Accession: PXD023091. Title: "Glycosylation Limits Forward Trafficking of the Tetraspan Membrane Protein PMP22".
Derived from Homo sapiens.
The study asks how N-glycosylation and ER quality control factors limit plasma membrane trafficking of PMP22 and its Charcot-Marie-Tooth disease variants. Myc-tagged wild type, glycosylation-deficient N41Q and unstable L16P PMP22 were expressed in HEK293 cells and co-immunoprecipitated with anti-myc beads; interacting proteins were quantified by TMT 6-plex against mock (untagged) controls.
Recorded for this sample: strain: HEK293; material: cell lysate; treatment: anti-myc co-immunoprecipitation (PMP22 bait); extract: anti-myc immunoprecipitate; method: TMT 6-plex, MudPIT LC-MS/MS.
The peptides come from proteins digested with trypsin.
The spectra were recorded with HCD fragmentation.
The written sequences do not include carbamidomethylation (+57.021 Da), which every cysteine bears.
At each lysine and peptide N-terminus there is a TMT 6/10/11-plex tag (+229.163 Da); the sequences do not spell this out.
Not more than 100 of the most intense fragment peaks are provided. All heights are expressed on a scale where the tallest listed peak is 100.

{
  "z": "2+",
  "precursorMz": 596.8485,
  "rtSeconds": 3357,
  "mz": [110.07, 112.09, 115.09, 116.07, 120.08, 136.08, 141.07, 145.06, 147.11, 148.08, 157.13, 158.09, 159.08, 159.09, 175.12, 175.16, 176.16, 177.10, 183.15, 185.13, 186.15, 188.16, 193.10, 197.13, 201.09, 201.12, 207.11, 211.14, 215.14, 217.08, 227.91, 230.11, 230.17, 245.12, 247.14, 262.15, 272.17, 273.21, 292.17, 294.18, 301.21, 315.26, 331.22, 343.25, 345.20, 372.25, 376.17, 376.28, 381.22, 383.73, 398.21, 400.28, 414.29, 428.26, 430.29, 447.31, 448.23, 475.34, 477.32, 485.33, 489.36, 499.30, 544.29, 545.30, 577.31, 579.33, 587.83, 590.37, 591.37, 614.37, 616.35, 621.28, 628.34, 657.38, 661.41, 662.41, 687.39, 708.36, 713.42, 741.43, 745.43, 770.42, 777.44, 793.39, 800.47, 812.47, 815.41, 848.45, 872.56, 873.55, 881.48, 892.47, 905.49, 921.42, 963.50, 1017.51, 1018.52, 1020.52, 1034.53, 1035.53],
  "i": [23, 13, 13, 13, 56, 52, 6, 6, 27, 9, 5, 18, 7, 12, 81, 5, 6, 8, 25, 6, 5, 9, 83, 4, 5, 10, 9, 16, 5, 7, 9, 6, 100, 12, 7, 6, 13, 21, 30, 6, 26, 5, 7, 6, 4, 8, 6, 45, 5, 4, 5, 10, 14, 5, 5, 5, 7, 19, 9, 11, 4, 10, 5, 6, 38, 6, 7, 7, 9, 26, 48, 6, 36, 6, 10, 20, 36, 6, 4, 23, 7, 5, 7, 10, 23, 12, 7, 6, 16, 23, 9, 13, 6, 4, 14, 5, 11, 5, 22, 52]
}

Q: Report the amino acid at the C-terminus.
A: Arginine (R)

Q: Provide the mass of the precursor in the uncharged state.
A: Neutral mass: 1191.682 Da; formula: (m/z − 1.00728) × 2.

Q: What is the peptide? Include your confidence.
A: AAIEYQLR
Match confidence: 99%
Other possibilities: none

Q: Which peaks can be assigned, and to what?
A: 112.09 -> immonium R-NH3, 136.08 -> immonium Y, 158.09 -> y1-NH3, 175.12 -> y1, 230.17 -> tag ion, 273.21 -> a1, 301.21 -> b1, 372.25 -> b2, 485.33 -> b3, 579.33 -> y4, 614.37 -> b4, 708.36 -> y5, 777.44 -> b5, 905.49 -> b6

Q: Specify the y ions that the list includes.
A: y1, y4 and y5.

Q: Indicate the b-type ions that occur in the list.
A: b1, b2, b3, b4, b5 and b6.

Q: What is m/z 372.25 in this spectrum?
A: m/z 372.25 is b2: the first 2 residues (AA), charge 1+.

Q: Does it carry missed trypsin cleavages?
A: No missed cleavages.